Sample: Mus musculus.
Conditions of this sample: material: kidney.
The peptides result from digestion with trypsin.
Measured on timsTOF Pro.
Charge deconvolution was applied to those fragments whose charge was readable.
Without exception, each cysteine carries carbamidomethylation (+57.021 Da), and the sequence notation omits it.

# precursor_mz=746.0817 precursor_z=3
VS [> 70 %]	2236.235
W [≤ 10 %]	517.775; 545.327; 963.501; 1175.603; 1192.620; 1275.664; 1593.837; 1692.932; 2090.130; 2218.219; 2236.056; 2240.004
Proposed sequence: KPMVLGHEAAGTVTK[Lactyl]VGELVK
Assignment confidence: very low, 35%
Close rivals: other [moderate, 65%]
Assignments: precursor at 2236.235, b20 at 2090.130, b12 at 1192.620, b10 2+ at 517.775, b9 at 963.501, y5 at 545.327, y15-NH3 at 1593.837